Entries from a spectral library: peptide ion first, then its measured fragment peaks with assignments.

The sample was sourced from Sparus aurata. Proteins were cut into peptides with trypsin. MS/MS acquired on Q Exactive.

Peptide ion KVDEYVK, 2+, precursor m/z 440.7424
70.0661		26
72.0817		34 "immonium V"
72.0835		3
74.0610		5
84.0452		13 "immonium E-H2O"
84.0816		100 "immonium K-NH3"
86.0972		23
87.3543		2
92.4902		3
101.0716		3
101.1080		5 "a1"
102.0557		5 "immonium E"
102.0919		3
110.0719		12
112.0874		2
120.0813		3
129.0662		4
129.1027		55 "y1-H2O"
129.1075		3
130.0866		22 "y1-NH3"
130.9004		2
131.0819		2
136.0759		11 "immonium Y"
141.0662		3
143.1183		2
147.1131		23 "y1"
159.0764		3
175.1193		5
180.1019		2
183.1497		10
195.0764		2
201.1235		3
210.1607		3 "b2-H2O"
212.1024		2
215.1030		4
216.0982		2
223.1084		3
228.1712		4 "b2"
241.4485		2
245.0781		3
246.1817		8 "y2"
283.0334		3
287.1773		4
329.2214		2
343.3448		2
344.1456		6 "int(VDE)"
389.1835		2
408.1407		7 "int(DEY)"
409.2453		5 "y3"
432.2288		10 "parent-NH3^2+"
455.2131		3 "b4-NH3"
468.7334		2
501.2539		5
507.2128		4 "int(VDEY)"
538.2875		3 "y4"
590.2831		2
602.3317		2
607.3155		3
618.2790		3 "b5-NH3"
635.3038		2 "b5"
653.3148		8 "y5"
654.3092		2
752.3818		5 "y6"
786.1874		2
Confidence: 99%

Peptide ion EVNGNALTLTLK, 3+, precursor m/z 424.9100
88.0399		17
101.0714		17
104.0533		27
110.0717		28
110.5620		13
120.0809		62
129.1023		72 "y1-H2O"
130.0653		16
130.0864		37 "y1-NH3"
136.0753		15
138.0916		11
143.1178		38
144.4100		15
147.1127		61 "y1"
158.0930		13
159.0917		29
172.0713		23
173.1283		25
175.1188		35
183.1128		100
187.1441		54
196.5557		18
197.1286		15
199.1815		13
201.1233		23 "a2"
208.3735		11
211.1069		26 "b2-H2O"
215.1389		53
221.1285		20
226.0998		14
234.1453		14
245.1286		18
255.1451		36
260.1967		36 "y2"
269.0875		28
272.1718		25
286.1148		37 "int(NGN)"
298.1762		38 "int(TLT-H2O)"
313.6372		13
316.1862		30 "int(TLT)"
325.1501		37 "b3-H2O"
341.1283		12
357.1517		26 "int(NGNA)"
361.2440		63 "y3"
382.1707		18 "b4-H2O"
411.2601		26
442.2540		13
474.3291		26 "y4"
479.1890		14
484.3237		17
510.3092		12
514.2250		15 "b5"
516.2922		67
526.3353		15
550.2231		12
557.3643		13 "y5-H2O"
567.2525		34 "b6-H2O"
575.3764		90 "y5"
576.8260		11
585.2622		22 "b6"
589.2755		15
657.3745		17
688.4587		23 "y6"
895.4119		11
Confidence: 99%